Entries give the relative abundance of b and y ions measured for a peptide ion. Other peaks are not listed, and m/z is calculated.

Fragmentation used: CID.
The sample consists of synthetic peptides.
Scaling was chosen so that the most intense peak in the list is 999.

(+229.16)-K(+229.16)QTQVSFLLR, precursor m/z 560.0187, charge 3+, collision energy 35
1) 175.119; 100 = y1
2) 288.203; 20 = y2
3) 294.218; 70 = b1^2
4) 358.247; 110 = b2^2
5) 401.287; 20 = y3
6) 408.771; 160 = b3^2
7) 431.761; 10 = y7^2
8) 472.800; 400 = b4^2
9) 522.334; 240 = b5^2
10) 546.314; 30 = y9^2
11) 548.355; 70 = y4
12) 565.850; 180 = b6^2
13) 587.428; 30 = b1
14) 635.388; 130 = y5
15) 639.385; 500 = b7^2
16) 695.927; 999 = b8^2
17) 715.487; 10 = b2
18) 734.456; 120 = y6
19) 752.469; 280 = b9^2
20) 862.515; 80 = y7
21) 963.562; 50 = y8
22) 1091.621; 40 = y9

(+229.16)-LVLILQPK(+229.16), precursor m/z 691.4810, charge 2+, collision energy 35
1) 343.254; 216 = b1
2) 376.276; 162 = y1
3) 414.281; 27 = y5^2
4) 442.323; 243 = b2
5) 473.328; 999 = y2
6) 555.407; 405 = b3
7) 601.387; 81 = y3
8) 668.491; 432 = b4
9) 714.471; 216 = y4
10) 781.575; 324 = b5
11) 827.555; 162 = y5
12) 909.633; 486 = b6
13) 940.639; 189 = y6
14) 1006.686; 27 = b7
15) 1039.708; 135 = y7

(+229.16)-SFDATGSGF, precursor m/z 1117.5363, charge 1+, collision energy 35
1) 317.202; 20 = b1
2) 464.271; 80 = b2
3) 579.298; 999 = b3
4) 650.335; 270 = b4
5) 751.382; 290 = b5
6) 808.404; 210 = b6
7) 895.436; 310 = b7
8) 952.457; 230 = b8

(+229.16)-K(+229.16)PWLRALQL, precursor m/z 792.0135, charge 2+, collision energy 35
1) 492.326; 30 = b4^2
2) 570.376; 140 = b5^2
3) 587.428; 659 = b1
4) 600.383; 50 = y5
5) 605.895; 100 = b6^2
6) 662.437; 250 = b7^2
7) 713.467; 190 = y6
8) 726.466; 699 = b8^2
9) 870.560; 30 = b3
10) 899.546; 10 = y7
11) 983.644; 40 = b4
12) 996.599; 999 = y8
13) 1323.867; 20 = b7

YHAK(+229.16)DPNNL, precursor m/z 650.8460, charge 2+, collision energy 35
1) 246.145; 10 = y2
2) 301.130; 390 = b2
3) 360.188; 10 = y3
4) 372.167; 120 = b3
5) 457.241; 519 = y4
6) 471.256; 10 = b6^2
7) 500.785; 100 = y7^2
8) 528.277; 300 = b7^2
9) 569.314; 270 = y8^2
10) 572.267; 180 = y5
11) 585.299; 480 = b8^2
12) 729.424; 230 = b4
13) 844.451; 999 = b5
14) 929.525; 140 = y6
15) 1000.562; 529 = y7

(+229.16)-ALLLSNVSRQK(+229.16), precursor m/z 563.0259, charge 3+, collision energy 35
1) 188.642; 87 = y1^2
2) 301.207; 478 = b1
3) 330.721; 43 = y3^2
4) 374.237; 87 = y4^2
5) 376.276; 739 = y1
6) 414.291; 608 = b2
7) 423.772; 130 = y5^2
8) 480.793; 130 = y6^2
9) 504.334; 999 = y2
10) 524.309; 391 = y7^2
11) 527.375; 956 = b3
12) 580.851; 608 = y8^2
13) 592.372; 782 = b9^2
14) 637.393; 521 = y9^2
15) 640.460; 695 = b4
16) 656.401; 478 = b10^2
17) 693.935; 999 = y10^2
18) 727.492; 348 = b5
19) 747.467; 130 = y4
20) 841.534; 652 = b6
21) 940.603; 217 = b7
22) 1027.635; 87 = b8
23) 1047.611; 130 = y7
24) 1160.695; 43 = y8

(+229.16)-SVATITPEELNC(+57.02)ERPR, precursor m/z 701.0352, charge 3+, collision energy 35
1) 214.640; 117 = y3^2
2) 272.172; 260 = y2
3) 279.161; 13 = y4^2
4) 317.202; 143 = b1
5) 359.177; 52 = y5^2
6) 416.271; 246 = b2
7) 428.273; 182 = y3
8) 472.740; 519 = y7^2
9) 487.308; 311 = b3
10) 537.261; 610 = y8^2
11) 557.315; 52 = y4
12) 588.355; 818 = b4
13) 601.783; 13 = y9^2
14) 650.309; 493 = y10^2
15) 717.346; 65 = y5
16) 757.375; 130 = y12^2
17) 802.487; 999 = b6
18) 807.899; 221 = y13^2
19) 831.389; 78 = y6
20) 843.417; 428 = y14^2
21) 892.952; 363 = y15^2
22) 899.540; 13 = b7
23) 915.467; 519 = b14^2
24) 944.473; 91 = y7
25) 963.993; 234 = b15^2
26) 1028.583; 195 = b8
27) 1073.516; 39 = y8
28) 1157.625; 143 = b9
29) 1270.709; 26 = b10
30) 1299.611; 78 = y10
31) 1384.752; 39 = b11
32) 1400.659; 13 = y11
33) 1673.825; 78 = b13

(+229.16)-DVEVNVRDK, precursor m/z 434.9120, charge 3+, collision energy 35
1) 131.574; 10 = y2^2
2) 147.113; 50 = y1
3) 259.158; 30 = y4^2
4) 262.140; 20 = y2
5) 316.180; 130 = y5^2
6) 345.197; 180 = b1
7) 365.714; 689 = y6^2
8) 418.241; 170 = y3
9) 430.235; 20 = y7^2
10) 444.266; 250 = b2
11) 479.769; 160 = y8^2
12) 517.309; 210 = y4
13) 521.298; 110 = b7^2
14) 573.308; 999 = b3
15) 578.812; 949 = b8^2
16) 631.352; 390 = y5
17) 672.377; 150 = b4
18) 730.421; 70 = y6
19) 786.419; 50 = b5

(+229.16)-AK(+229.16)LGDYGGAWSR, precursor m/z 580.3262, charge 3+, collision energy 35
1) 175.119; 10 = y1
2) 301.207; 10 = b1
3) 329.736; 50 = b2^2
4) 386.278; 50 = b3^2
5) 414.789; 50 = b4^2
6) 472.302; 999 = b5^2
7) 553.834; 60 = b6^2
8) 582.345; 10 = b7^2
9) 610.856; 80 = b8^2
10) 633.310; 60 = y6
11) 646.374; 150 = b9^2
12) 719.886; 30 = y11^2
13) 739.414; 50 = b10^2
14) 782.930; 100 = b11^2
15) 796.374; 340 = y7
16) 911.401; 10 = y8
17) 968.422; 30 = y9
18) 1081.506; 20 = y10

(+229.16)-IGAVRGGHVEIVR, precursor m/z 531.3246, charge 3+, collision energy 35
1) 175.119; 210 = y1
2) 194.139; 10 = y3^2
3) 258.661; 10 = y4^2
4) 274.187; 30 = y2
5) 343.254; 100 = b1
6) 363.745; 190 = b5^2
7) 376.724; 70 = y6^2
8) 387.271; 320 = y3
9) 392.256; 40 = b6^2
10) 400.276; 50 = b2
11) 405.235; 30 = y7^2
12) 420.766; 50 = b7^2
13) 433.746; 40 = y8^2
14) 471.313; 180 = b3
15) 489.296; 400 = b8^2
16) 511.796; 210 = y9^2
17) 516.314; 440 = y4
18) 538.830; 170 = b9^2
19) 561.331; 20 = y10^2
20) 570.381; 110 = b4
21) 596.849; 30 = y11^2
22) 603.351; 949 = b10^2
23) 615.382; 250 = y5
24) 625.360; 440 = y12^2
25) 659.893; 569 = b11^2
26) 709.427; 999 = b12^2
27) 752.441; 60 = y6
28) 809.463; 40 = y7
29) 866.484; 230 = y8
30) 977.584; 20 = b8

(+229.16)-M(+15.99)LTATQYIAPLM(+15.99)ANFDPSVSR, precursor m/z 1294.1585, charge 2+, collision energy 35
1) 545.304; 999 = y5
2) 891.481; 87 = b6
3) 992.480; 43 = y9
4) 1054.544; 130 = b7
5) 1139.515; 43 = y10
6) 1167.628; 304 = b8
7) 1238.665; 434 = b9
8) 1252.599; 43 = y11
9) 1349.652; 434 = y12
10) 1420.689; 304 = y13
11) 1533.773; 87 = y14
12) 1696.836; 87 = y15
13) 1824.895; 43 = y16